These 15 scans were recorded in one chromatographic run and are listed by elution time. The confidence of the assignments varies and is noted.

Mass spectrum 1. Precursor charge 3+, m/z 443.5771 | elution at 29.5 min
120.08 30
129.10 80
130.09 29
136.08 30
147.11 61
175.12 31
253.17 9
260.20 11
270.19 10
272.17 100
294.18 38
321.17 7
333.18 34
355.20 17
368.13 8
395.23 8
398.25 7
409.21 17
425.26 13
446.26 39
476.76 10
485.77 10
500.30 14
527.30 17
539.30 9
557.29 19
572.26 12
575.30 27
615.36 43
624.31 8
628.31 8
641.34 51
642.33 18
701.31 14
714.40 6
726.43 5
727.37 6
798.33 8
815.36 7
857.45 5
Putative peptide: LRQENIELGEK, 99%
Modified residues: none; Backbone bonds with an ion: 8 of 10; Source protein: Gamma-taxilin (Txlng, Q8BHN1)
Peak labels:
120.08 30 n/a
129.10 80 y1-H2O+
130.09 29 y1-NH3+
136.08 30 n/a
147.11 61 y1+
175.12 31 n/a
253.17 9 b2-NH3+
260.20 11 n/a
270.19 10 b2+
272.17 100 n/a
294.18 38 n/a
321.17 7 b5++
333.18 34 y3+
355.20 17 n/a
368.13 8 n/a
395.23 8 n/a
398.25 7 b3+
409.21 17 n/a
425.26 13 n/a
446.26 39 y4+
476.76 10 n/a
485.77 10 n/a
500.30 14 n/a
527.30 17 b4+
539.30 9 n/a
557.29 19 y5-H2O+
572.26 12 n/a
575.30 27 y5+
615.36 43 n/a
624.31 8 b5-NH3+
628.31 8 n/a
641.34 51 b5+
642.33 18 n/a
701.31 14 n/a
714.40 6 n/a
726.43 5 n/a
727.37 6 n/a
798.33 8 n/a
815.36 7 n/a
857.45 5 n/a

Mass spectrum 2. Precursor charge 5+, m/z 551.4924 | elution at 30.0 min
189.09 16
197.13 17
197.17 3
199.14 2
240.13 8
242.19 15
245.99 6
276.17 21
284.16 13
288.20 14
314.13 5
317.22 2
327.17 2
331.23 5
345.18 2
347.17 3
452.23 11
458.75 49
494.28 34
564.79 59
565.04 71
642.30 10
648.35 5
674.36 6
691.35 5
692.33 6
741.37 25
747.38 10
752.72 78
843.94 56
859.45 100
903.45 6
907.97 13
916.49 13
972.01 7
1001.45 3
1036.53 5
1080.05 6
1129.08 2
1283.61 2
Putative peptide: TSIPVPSEKQPNQPRPADKEHELR, 90%
Modified residues: none; Backbone bonds with an ion: 9 of 23; Source protein: RNA binding motif protein 6 (Rbm6, S4R1W5)
Peak labels:
189.09 16 b2+
197.13 17 n/a
197.17 3 n/a
199.14 2 n/a
240.13 8 n/a
242.19 15 n/a
245.99 6 n/a
276.17 21 n/a
284.16 13 b3-H2O+
288.20 14 y2+
314.13 5 internal PSE
317.22 2 n/a
327.17 2 internal SEK-H2O
331.23 5 n/a
345.18 2 internal SEK
347.17 3 n/a
452.23 11 n/a
458.75 49 n/a
494.28 34 n/a
564.79 59 n/a
565.04 71 n/a
642.30 10 n/a
648.35 5 n/a
674.36 6 y11++
691.35 5 n/a
692.33 6 n/a
741.37 25 n/a
747.38 10 n/a
752.72 78 y19+++
843.94 56 y14++
859.45 100 n/a
903.45 6 n/a
907.97 13 y15++
916.49 13 n/a
972.01 7 b18++
1001.45 3 n/a
1036.53 5 y17++
1080.05 6 y18++
1129.08 2 n/a
1283.61 2 n/a

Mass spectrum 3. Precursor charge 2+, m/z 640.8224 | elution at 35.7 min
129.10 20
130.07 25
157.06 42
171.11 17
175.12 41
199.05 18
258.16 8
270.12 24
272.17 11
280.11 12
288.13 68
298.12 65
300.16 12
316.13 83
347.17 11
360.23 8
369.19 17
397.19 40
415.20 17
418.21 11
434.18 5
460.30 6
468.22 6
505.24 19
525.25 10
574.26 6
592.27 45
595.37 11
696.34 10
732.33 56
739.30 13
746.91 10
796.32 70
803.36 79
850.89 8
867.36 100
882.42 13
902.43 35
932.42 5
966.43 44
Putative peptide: IGEVWASHEPR, 90%
Modified residues: none; Backbone bonds with an ion: 6 of 10; Source protein: Protein ELYS (Ahctf1, Q8CJF7)
Peak labels:
129.10 20 n/a
130.07 25 n/a
157.06 42 n/a
171.11 17 b2+
175.12 41 y1+
199.05 18 n/a
258.16 8 n/a
270.12 24 n/a
272.17 11 y2+
280.11 12 n/a
288.13 68 n/a
298.12 65 n/a
300.16 12 b3+
316.13 83 n/a
347.17 11 n/a
360.23 8 n/a
369.19 17 n/a
397.19 40 n/a
415.20 17 n/a
418.21 11 n/a
434.18 5 n/a
460.30 6 n/a
468.22 6 n/a
505.24 19 b9++
525.25 10 n/a
574.26 6 n/a
592.27 45 n/a
595.37 11 n/a
696.34 10 y6+
732.33 56 n/a
739.30 13 n/a
746.91 10 n/a
796.32 70 n/a
803.36 79 n/a
850.89 8 n/a
867.36 100 n/a
882.42 13 y7+
902.43 35 n/a
932.42 5 n/a
966.43 44 n/a

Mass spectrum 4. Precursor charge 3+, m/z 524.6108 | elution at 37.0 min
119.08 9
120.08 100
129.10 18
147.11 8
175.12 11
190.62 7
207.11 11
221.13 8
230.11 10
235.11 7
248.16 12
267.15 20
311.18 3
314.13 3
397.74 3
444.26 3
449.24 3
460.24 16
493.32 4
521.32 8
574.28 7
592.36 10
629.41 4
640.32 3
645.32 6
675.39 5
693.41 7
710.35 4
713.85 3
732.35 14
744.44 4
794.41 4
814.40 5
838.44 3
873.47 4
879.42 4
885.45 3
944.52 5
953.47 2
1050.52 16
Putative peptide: GRPPIATFSANPDTK, 99%
Modified residues: none; Backbone bonds with an ion: 10 of 14; Source protein: E1A-binding protein p400 (Ep400, Q8CHI8)
Peak labels:
119.08 9 n/a
120.08 100 imm(F)
129.10 18 y1-H2O+
147.11 8 y1+
175.12 11 n/a
190.62 7 n/a
207.11 11 internal FS-CO
221.13 8 n/a
230.11 10 n/a
235.11 7 internal FS
248.16 12 y2+
267.15 20 n/a
311.18 3 b3+
314.13 3 internal PDT
397.74 3 n/a
444.26 3 n/a
449.24 3 n/a
460.24 16 y4+
493.32 4 a5+
521.32 8 b5+
574.28 7 y5+
592.36 10 b6+
629.41 4 n/a
640.32 3 n/a
645.32 6 y6+
675.39 5 b7-H2O+
693.41 7 b7+
710.35 4 n/a
713.85 3 n/a
732.35 14 y7+
744.44 4 n/a
794.41 4 n/a
814.40 5 n/a
838.44 3 n/a
873.47 4 n/a
879.42 4 y8+
885.45 3 n/a
944.52 5 n/a
953.47 2 n/a
1050.52 16 n/a

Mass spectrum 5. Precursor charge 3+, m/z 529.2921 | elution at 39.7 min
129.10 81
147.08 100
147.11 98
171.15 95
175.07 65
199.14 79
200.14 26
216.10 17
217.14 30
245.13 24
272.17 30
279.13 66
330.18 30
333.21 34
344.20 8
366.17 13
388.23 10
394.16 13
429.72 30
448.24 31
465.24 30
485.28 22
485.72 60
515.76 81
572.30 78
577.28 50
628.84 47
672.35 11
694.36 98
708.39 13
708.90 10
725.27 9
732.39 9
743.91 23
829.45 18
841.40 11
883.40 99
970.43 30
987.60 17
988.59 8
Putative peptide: VVMLLTAGGGGGAGGGRR, 90%
Modified residues: none; Backbone bonds with an ion: 6 of 17; Source protein: ATP-dependent RNA helicase DHX33 (Dhx33, Q80VY9)
Peak labels:
129.10 81 n/a
147.08 100 n/a
147.11 98 n/a
171.15 95 a2+
175.07 65 n/a
199.14 79 b2+
200.14 26 n/a
216.10 17 n/a
217.14 30 n/a
245.13 24 n/a
272.17 30 n/a
279.13 66 n/a
330.18 30 b3+
333.21 34 n/a
344.20 8 internal VML
366.17 13 n/a
388.23 10 n/a
394.16 13 n/a
429.72 30 y11++
448.24 31 n/a
465.24 30 y12++
485.28 22 n/a
485.72 60 n/a
515.76 81 y13++
572.30 78 y14++
577.28 50 n/a
628.84 47 y15++
672.35 11 n/a
694.36 98 y16++
708.39 13 n/a
708.90 10 n/a
725.27 9 n/a
732.39 9 n/a
743.91 23 n/a
829.45 18 n/a
841.40 11 y11-NH3+
883.40 99 n/a
970.43 30 n/a
987.60 17 n/a
988.59 8 n/a

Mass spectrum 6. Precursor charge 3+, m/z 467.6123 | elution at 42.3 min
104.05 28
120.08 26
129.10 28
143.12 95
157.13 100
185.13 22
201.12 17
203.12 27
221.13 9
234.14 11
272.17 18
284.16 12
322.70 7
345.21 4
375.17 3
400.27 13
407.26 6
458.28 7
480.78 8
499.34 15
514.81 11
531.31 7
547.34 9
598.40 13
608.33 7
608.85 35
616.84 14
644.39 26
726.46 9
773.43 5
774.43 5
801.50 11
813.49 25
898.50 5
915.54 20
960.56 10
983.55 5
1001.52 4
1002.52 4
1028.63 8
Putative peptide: AISTLNGLRLQSK, 90%
Modified residues: none; Backbone bonds with an ion: 5 of 12; Source protein: ELAV-like protein 1 (Elavl1, P70372)
Peak labels:
104.05 28 n/a
120.08 26 n/a
129.10 28 y1-H2O+
143.12 95 n/a
157.13 100 a2+
185.13 22 b2+
201.12 17 n/a
203.12 27 n/a
221.13 9 n/a
234.14 11 y2+
272.17 18 n/a
284.16 12 n/a
322.70 7 n/a
345.21 4 n/a
375.17 3 n/a
400.27 13 n/a
407.26 6 n/a
458.28 7 y8++
480.78 8 n/a
499.34 15 n/a
514.81 11 y9++
531.31 7 n/a
547.34 9 n/a
598.40 13 n/a
608.33 7 n/a
608.85 35 y11++
616.84 14 n/a
644.39 26 n/a
726.46 9 y6-H2O+
773.43 5 n/a
774.43 5 n/a
801.50 11 y7+
813.49 25 n/a
898.50 5 y8-NH3+
915.54 20 y8+
960.56 10 n/a
983.55 5 n/a
1001.52 4 n/a
1002.52 4 n/a
1028.63 8 y9+
Likely also present: MVEMQKDPMEPPRFK (4+), giving 547.34 is y4+, 644.39 is y5+, 773.43 is y6+, 1001.52 is y8+

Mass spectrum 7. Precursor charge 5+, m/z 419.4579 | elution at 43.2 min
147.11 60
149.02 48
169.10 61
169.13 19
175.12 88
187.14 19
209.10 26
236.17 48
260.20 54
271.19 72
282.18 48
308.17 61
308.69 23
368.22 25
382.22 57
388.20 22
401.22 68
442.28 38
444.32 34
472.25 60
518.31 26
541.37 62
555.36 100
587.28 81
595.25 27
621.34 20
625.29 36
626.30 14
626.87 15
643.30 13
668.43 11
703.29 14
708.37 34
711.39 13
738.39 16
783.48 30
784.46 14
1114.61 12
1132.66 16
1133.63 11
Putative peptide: VAHPIRPKPPSATSIPAILK, 90%
Modified residues: none; Backbone bonds with an ion: 7 of 19; Source protein: Pre-mRNA-processing factor 19 (Prpf19, Q99KP6)
Peak labels:
147.11 60 y1+
149.02 48 n/a
169.10 61 n/a
169.13 19 n/a
175.12 88 n/a
187.14 19 y3++
209.10 26 n/a
236.17 48 n/a
260.20 54 y2+
271.19 72 y5++
282.18 48 internal IPA
308.17 61 b3+
308.69 23 n/a
368.22 25 n/a
382.22 57 n/a
388.20 22 n/a
401.22 68 n/a
442.28 38 n/a
444.32 34 y4+
472.25 60 n/a
518.31 26 b5+
541.37 62 y5+
555.36 100 n/a
587.28 81 n/a
595.25 27 n/a
621.34 20 n/a
625.29 36 n/a
626.30 14 n/a
626.87 15 n/a
643.30 13 n/a
668.43 11 n/a
703.29 14 n/a
708.37 34 n/a
711.39 13 n/a
738.39 16 n/a
783.48 30 n/a
784.46 14 n/a
1114.61 12 n/a
1132.66 16 n/a
1133.63 11 n/a

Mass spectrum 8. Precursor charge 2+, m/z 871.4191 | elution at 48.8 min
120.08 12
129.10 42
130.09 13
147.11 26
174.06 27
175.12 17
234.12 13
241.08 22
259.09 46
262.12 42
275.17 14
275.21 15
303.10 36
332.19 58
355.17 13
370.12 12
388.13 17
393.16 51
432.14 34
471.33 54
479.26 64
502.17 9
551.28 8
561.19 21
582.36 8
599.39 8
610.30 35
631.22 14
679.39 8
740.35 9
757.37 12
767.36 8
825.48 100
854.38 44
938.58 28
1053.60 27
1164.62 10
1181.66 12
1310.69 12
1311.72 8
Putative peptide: [+42.0106]-MEEEQDLPEQPVKK, 99%
Modified residues: acetylation on the N-terminus; Backbone bonds with an ion: 10 of 13; Source protein: Eyes absent homolog (Eya3, Q6P4T3)
Peak labels:
120.08 12 n/a
129.10 42 y1-H2O+
130.09 13 y1-NH3+
147.11 26 y1+
174.06 27 b1+
175.12 17 n/a
234.12 13 n/a
241.08 22 internal EE-H2O
259.09 46 internal EE
262.12 42 n/a
275.17 14 n/a
275.21 15 y2+
303.10 36 b2+
332.19 58 n/a
355.17 13 n/a
370.12 12 internal EEE-H2O
388.13 17 internal EEE
393.16 51 n/a
432.14 34 b3+
471.33 54 y4+
479.26 64 n/a
502.17 9 n/a
551.28 8 internal PEQPV
561.19 21 b4+
582.36 8 y5-NH3+
599.39 8 y5+
610.30 35 n/a
631.22 14 n/a
679.39 8 n/a
740.35 9 n/a
757.37 12 n/a
767.36 8 n/a
825.48 100 y7+
854.38 44 n/a
938.58 28 n/a
1053.60 27 y9+
1164.62 10 y10-NH3+
1181.66 12 y10+
1310.69 12 y11+
1311.72 8 n/a

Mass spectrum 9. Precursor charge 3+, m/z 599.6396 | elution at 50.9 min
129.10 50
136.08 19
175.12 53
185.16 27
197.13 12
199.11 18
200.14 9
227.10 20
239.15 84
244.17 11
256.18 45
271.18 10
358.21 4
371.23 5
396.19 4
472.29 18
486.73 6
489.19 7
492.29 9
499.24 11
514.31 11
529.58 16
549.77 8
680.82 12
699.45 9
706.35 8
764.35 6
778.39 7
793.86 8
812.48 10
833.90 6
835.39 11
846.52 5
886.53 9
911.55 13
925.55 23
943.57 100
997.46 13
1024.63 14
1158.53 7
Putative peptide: IQGNLLWHAYQDNPK, 90%
Modified residues: none; Backbone bonds with an ion: 7 of 14; Source protein: HAUS augmin-like complex subunit 5 (Haus5, Q9D786)
Peak labels:
129.10 50 y1-H2O+
136.08 19 imm(Y)
175.12 53 n/a
185.16 27 n/a
197.13 12 n/a
199.11 18 n/a
200.14 9 n/a
227.10 20 n/a
239.15 84 n/a
244.17 11 y2+
256.18 45 n/a
271.18 10 a3+
358.21 4 y3+
371.23 5 n/a
396.19 4 b4-NH3+
472.29 18 n/a
486.73 6 y8++
489.19 7 n/a
492.29 9 n/a
499.24 11 n/a
514.31 11 n/a
529.58 16 n/a
549.77 8 n/a
680.82 12 n/a
699.45 9 n/a
706.35 8 n/a
764.35 6 y6+
778.39 7 y13++
793.86 8 n/a
812.48 10 n/a
833.90 6 y14-NH3++
835.39 11 y7+
846.52 5 n/a
886.53 9 n/a
911.55 13 n/a
925.55 23 n/a
943.57 100 n/a
997.46 13 n/a
1024.63 14 n/a
1158.53 7 y9+
Likely also present: VRPFAVAAVLR (2+), giving 175.12 is y1+, 256.18 is b2+, 699.45 is y7+, 812.48 is b8+, 846.52 is y8+, 911.55 is b9+, 943.57 is y9+, 1024.63 is b10+

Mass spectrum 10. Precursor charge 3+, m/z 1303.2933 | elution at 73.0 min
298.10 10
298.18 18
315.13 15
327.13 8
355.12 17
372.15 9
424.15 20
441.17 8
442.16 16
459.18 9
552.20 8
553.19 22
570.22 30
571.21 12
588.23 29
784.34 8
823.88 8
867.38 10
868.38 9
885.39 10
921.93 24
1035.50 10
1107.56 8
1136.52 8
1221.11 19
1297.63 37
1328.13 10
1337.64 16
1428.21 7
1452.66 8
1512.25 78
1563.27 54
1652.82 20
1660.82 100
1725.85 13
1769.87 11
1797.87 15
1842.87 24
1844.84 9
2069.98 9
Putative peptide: QDAGSEPVTPASLAALQSDVQPVGHDYVEEVRNDEGK, 90%
Modified residues: none; Backbone bonds with an ion: 14 of 36; Source protein: Zinc finger RNA-binding protein (Zfr, O88532)
Peak labels:
298.10 10 b3-NH3+
298.18 18 internal PVT
315.13 15 b3+
327.13 8 n/a
355.12 17 b4-NH3+
372.15 9 b4+
424.15 20 n/a
441.17 8 b5-H2O+
442.16 16 b5-NH3+
459.18 9 b5+
552.20 8 n/a
553.19 22 n/a
570.22 30 b6-H2O+
571.21 12 b6-NH3+
588.23 29 b6+
784.34 8 b8+
823.88 8 y14++
867.38 10 b9-H2O+
868.38 9 b9-NH3+
885.39 10 b9+
921.93 24 y16++
1035.50 10 y18++
1107.56 8 n/a
1136.52 8 y20++
1221.11 19 n/a
1297.63 37 prec-NH3+++
1328.13 10 y24++
1337.64 16 y11+
1428.21 7 y26++
1452.66 8 y12+
1512.25 78 y28++
1563.27 54 n/a
1652.82 20 n/a
1660.82 100 y31++
1725.85 13 n/a
1769.87 11 n/a
1797.87 15 n/a
1842.87 24 y16+
1844.84 9 n/a
2069.98 9 y18+

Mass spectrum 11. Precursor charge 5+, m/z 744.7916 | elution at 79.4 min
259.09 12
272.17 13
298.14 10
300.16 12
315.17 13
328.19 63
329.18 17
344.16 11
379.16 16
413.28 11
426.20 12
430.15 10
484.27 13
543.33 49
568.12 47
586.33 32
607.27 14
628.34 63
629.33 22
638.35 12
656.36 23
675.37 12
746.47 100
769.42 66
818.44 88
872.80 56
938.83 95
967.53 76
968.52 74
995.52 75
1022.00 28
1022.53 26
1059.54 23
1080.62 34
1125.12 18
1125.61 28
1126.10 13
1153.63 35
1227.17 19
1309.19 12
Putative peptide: VIDLSQYSPTYFGPEHAQVLSGHLLHSSLPGLTR, 90%
Modified residues: none; Backbone bonds with an ion: 10 of 33; Source protein: DmX-like protein 1 (Dmxl1, Q6PNC0)
Peak labels:
259.09 12 n/a
272.17 13 y5++
298.14 10 n/a
300.16 12 n/a
315.17 13 n/a
328.19 63 b3+
329.18 17 internal LSQ
344.16 11 n/a
379.16 16 internal SQY
413.28 11 n/a
426.20 12 n/a
430.15 10 n/a
484.27 13 y9++
543.33 49 y5+
568.12 47 n/a
586.33 32 n/a
607.27 14 n/a
628.34 63 n/a
629.33 22 n/a
638.35 12 b6-H2O+
656.36 23 b6+
675.37 12 n/a
746.47 100 n/a
769.42 66 y22+++
818.44 88 y23+++
872.80 56 y24+++
938.83 95 y26+++
967.53 76 y9+
968.52 74 n/a
995.52 75 n/a
1022.00 28 n/a
1022.53 26 n/a
1059.54 23 n/a
1080.62 34 y10+
1125.12 18 y21++
1125.61 28 y21++ M+1
1126.10 13 n/a
1153.63 35 y22++
1227.17 19 y23++
1309.19 12 n/a

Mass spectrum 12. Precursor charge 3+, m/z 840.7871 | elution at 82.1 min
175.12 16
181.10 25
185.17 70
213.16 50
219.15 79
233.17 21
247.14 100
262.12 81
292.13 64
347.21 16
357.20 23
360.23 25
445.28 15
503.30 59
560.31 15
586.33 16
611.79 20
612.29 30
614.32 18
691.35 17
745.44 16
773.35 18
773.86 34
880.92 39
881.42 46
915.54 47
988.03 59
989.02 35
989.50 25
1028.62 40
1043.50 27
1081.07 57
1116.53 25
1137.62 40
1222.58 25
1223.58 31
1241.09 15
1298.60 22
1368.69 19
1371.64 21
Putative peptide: VFLWGSFRDNNGVIGLLEPMKK, 90%
Modified residues: none; Backbone bonds with an ion: 7 of 21; Source protein: Regulator of chromosome condensation (Rcc1, Q8VE37)
Peak labels:
175.12 16 n/a
181.10 25 n/a
185.17 70 internal VI-CO
213.16 50 internal VI
219.15 79 a2+
233.17 21 n/a
247.14 100 b2+
262.12 81 n/a
292.13 64 internal GSF
347.21 16 n/a
357.20 23 internal PMK
360.23 25 b3+
445.28 15 n/a
503.30 59 y4+
560.31 15 n/a
586.33 16 n/a
611.79 20 n/a
612.29 30 n/a
614.32 18 n/a
691.35 17 n/a
745.44 16 y6+
773.35 18 n/a
773.86 34 n/a
880.92 39 n/a
881.42 46 n/a
915.54 47 y8+
988.03 59 y18++
989.02 35 n/a
989.50 25 n/a
1028.62 40 y9+
1043.50 27 n/a
1081.07 57 y19++
1116.53 25 n/a
1137.62 40 y20++
1222.58 25 n/a
1223.58 31 n/a
1241.09 15 n/a
1298.60 22 n/a
1368.69 19 n/a
1371.64 21 n/a

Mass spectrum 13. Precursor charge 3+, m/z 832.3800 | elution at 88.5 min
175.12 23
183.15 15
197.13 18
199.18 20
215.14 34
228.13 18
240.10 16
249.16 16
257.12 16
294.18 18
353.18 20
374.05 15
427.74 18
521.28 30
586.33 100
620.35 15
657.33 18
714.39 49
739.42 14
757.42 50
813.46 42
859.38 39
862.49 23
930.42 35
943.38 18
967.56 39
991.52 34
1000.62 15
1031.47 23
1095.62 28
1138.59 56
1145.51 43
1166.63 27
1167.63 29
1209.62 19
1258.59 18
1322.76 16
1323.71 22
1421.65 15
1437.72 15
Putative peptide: EIQDDMQTLYINTASDSFEFK, 90%
Modified residues: none; Backbone bonds with an ion: 8 of 20; Source protein: Structural maintenance of chromosomes flexible hinge domain-containing protein 1 (Smchd1, Q6P5D8)
Peak labels:
175.12 23 n/a
183.15 15 n/a
197.13 18 n/a
199.18 20 n/a
215.14 34 a2+
228.13 18 n/a
240.10 16 n/a
249.16 16 n/a
257.12 16 n/a
294.18 18 y2+
353.18 20 b3-H2O+
374.05 15 n/a
427.74 18 n/a
521.28 30 n/a
586.33 100 n/a
620.35 15 n/a
657.33 18 y5+
714.39 49 n/a
739.42 14 n/a
757.42 50 n/a
813.46 42 n/a
859.38 39 y7+
862.49 23 n/a
930.42 35 y8+
943.38 18 b8-H2O+
967.56 39 n/a
991.52 34 n/a
1000.62 15 n/a
1031.47 23 y9+
1095.62 28 n/a
1138.59 56 n/a
1145.51 43 y10+
1166.63 27 n/a
1167.63 29 n/a
1209.62 19 n/a
1258.59 18 y11+
1322.76 16 n/a
1323.71 22 n/a
1421.65 15 y12+
1437.72 15 n/a

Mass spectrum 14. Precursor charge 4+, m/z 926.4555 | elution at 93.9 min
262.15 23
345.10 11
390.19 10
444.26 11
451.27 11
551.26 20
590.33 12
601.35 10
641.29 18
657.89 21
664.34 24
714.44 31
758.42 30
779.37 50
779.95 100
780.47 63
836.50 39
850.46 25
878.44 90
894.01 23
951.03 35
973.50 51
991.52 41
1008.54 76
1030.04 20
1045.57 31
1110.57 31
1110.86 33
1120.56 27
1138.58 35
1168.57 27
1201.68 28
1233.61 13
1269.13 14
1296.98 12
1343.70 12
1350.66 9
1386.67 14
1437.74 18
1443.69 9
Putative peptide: SLPYDDKLAYAEDYIMDEEHSRLVGLLDLYR, 60%
Peak labels:
262.15 23 n/a
345.10 11 n/a
390.19 10 n/a
444.26 11 n/a
451.27 11 y3+
551.26 20 n/a
590.33 12 n/a
601.35 10 n/a
641.29 18 n/a
657.89 21 n/a
664.34 24 n/a
714.44 31 n/a
758.42 30 n/a
779.37 50 n/a
779.95 100 n/a
780.47 63 n/a
836.50 39 n/a
850.46 25 y14++
878.44 90 n/a
894.01 23 n/a
951.03 35 n/a
973.50 51 y16++
991.52 41 n/a
1008.54 76 n/a
1030.04 20 y17++
1045.57 31 n/a
1110.57 31 n/a
1110.86 33 n/a
1120.56 27 n/a
1138.58 35 n/a
1168.57 27 n/a
1201.68 28 n/a
1233.61 13 y20++
1269.13 14 y21++
1296.98 12 n/a
1343.70 12 n/a
1350.66 9 y22++
1386.67 14 n/a
1437.74 18 n/a
1443.69 9 n/a

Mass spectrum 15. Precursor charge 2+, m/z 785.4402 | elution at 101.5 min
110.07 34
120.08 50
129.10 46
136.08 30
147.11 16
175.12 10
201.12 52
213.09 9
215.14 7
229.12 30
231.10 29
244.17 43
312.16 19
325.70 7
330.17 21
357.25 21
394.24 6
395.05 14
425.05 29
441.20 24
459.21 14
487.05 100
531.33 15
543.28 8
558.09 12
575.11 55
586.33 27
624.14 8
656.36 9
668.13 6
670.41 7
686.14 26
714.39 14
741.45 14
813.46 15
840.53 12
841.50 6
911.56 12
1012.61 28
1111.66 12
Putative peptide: DITEVTAVAEAILPK, 99%
Modified residues: none; Backbone bonds with an ion: 11 of 14; Source protein: E1A-binding protein p400 (Ep400, Q8CHI8)
Peak labels:
110.07 34 n/a
120.08 50 n/a
129.10 46 y1-H2O+
136.08 30 n/a
147.11 16 y1+
175.12 10 n/a
201.12 52 a2+
213.09 9 n/a
215.14 7 n/a
229.12 30 b2+
231.10 29 n/a
244.17 43 y2+
312.16 19 b3-H2O+
325.70 7 n/a
330.17 21 b3+
357.25 21 y3+
394.24 6 n/a
395.05 14 n/a
425.05 29 n/a
441.20 24 b4-H2O+
459.21 14 b4+
487.05 100 n/a
531.33 15 n/a
543.28 8 n/a
558.09 12 n/a
575.11 55 n/a
586.33 27 n/a
624.14 8 n/a
656.36 9 n/a
668.13 6 n/a
670.41 7 y6+
686.14 26 n/a
714.39 14 n/a
741.45 14 y7+
813.46 15 n/a
840.53 12 y8+
841.50 6 n/a
911.56 12 y9+
1012.61 28 y10+
1111.66 12 n/a

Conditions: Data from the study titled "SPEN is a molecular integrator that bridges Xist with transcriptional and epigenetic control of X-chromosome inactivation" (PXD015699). The sample under study is from Mus musculus. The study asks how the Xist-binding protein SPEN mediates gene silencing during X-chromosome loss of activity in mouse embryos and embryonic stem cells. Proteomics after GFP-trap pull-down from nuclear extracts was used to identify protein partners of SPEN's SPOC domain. The sample: material: nuclear extract; extract: GFP-trap immunoprecipitate. The sample was digested using trypsin. Instrument: Q Exactive HF-X; fragmentation: HCD.